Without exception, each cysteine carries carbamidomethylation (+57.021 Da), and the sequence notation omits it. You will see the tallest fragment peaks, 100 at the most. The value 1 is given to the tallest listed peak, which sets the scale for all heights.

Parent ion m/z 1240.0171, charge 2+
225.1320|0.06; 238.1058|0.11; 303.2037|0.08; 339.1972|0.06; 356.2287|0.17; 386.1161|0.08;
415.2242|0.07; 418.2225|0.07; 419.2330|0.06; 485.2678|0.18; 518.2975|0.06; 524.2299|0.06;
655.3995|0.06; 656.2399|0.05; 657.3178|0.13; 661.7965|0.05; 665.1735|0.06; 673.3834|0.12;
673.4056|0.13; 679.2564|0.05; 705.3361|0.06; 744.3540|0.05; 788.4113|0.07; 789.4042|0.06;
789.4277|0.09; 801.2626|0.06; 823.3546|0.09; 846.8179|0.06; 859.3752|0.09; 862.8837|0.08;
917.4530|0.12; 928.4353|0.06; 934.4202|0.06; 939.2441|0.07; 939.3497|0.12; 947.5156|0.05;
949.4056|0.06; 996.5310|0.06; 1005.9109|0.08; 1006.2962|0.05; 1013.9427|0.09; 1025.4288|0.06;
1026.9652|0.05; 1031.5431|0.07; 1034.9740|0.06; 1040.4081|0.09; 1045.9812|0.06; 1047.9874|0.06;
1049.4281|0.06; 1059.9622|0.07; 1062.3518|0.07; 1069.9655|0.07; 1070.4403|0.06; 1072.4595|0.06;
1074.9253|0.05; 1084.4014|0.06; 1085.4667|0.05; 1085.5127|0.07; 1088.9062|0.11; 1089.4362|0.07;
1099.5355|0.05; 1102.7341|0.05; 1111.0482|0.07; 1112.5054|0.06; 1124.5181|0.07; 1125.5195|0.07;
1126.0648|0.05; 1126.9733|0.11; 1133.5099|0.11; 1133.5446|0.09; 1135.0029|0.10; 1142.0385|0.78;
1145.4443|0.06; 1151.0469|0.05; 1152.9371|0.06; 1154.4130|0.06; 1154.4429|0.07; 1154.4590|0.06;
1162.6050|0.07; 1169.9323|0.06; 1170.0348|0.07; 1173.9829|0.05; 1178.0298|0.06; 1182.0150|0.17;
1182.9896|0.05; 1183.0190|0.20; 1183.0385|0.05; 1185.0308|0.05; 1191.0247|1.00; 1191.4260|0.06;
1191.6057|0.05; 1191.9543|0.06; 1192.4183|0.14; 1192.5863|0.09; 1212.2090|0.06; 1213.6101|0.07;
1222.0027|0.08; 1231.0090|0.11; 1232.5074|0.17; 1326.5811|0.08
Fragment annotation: 303.2037 y3 +GVK; 418.2225 y4 +D; 673.4056 y6 +RV; 788.4113 y7 +D; 917.4530 y8 +E; 1326.5811 y11 +S(ph)EL; 1182.9896 y20 2+; 356.2287 b3 +NKL; 485.2678 b4 +E; 657.3178 b6 +GD; 939.3497 b8 +S(ph)D; 1088.9062 b18 2+; 655.3995 y6-H2O; 862.8837 y15-H3PO4 2+; 1069.9655 y19-H3PO4 2+; 1173.9829 y20-H2O 2+; 225.1320 b2-H2O; 339.1972 b3-NH3; 1191.0247 p-H3PO4 2+; 1231.0090 p-H2O 2+
Likeliest peptide: NKLEGDS(ph)DVDS(ph)ELEDRVDGVK (0.99)
Modified residues: phosphorylation on S7 and phosphorylation on S11 | Error: -0.2 ppm | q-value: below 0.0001 | Species: Homo sapiens | Observed mass: 2478.020 Da

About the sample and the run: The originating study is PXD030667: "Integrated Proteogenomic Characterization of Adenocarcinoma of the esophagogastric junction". Origin (species): Homo sapiens. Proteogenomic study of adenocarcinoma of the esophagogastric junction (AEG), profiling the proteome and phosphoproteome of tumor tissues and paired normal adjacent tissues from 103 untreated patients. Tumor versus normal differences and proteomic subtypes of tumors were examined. Enzyme: trypsin. Tandem mass spectra were obtained on autoflex.